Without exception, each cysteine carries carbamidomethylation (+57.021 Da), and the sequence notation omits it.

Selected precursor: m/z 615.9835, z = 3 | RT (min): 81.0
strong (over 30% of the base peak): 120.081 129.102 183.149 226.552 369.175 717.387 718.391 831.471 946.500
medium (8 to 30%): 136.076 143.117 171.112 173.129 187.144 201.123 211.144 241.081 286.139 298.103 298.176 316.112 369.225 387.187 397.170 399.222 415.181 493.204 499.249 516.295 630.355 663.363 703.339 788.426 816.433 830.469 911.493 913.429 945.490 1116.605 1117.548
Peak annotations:
y3 +PPR: 369.225
y4 +F: 516.295
y5 +F: 663.363
b2 +SL: 201.123
a2: 173.129
Imm-F: 120.081
Putative peptide: SLKFPM[Oxidation]TNTFFFPPR [90%]
Modified residues: oxidation on M6
Molecular formula: C89H128N20O21S
Error: +0.2 ppm
Intensity explained: 19%
Source protein: Tripartite tricarboxylate transporter substrate binding protein (Ferpe_0139, H9U9V1)
Residues: 242-256
Organism: Fervidobacterium pennivorans
Residues whose order the peaks leave open: S1-L2, K3-F10, P13-R15

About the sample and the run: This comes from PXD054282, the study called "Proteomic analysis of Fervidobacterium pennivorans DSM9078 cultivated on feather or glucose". Sample from Fervidobacterium pennivorans DSM 9078. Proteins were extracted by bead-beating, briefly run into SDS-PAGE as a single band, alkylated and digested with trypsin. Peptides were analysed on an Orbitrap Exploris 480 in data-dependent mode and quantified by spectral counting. Conditions of this sample: strain: DSM 9078; genome: CP003260. Enzymatic digestion was performed using trypsin. The mass spectrometer used for acquisition was Orbitrap Exploris 480.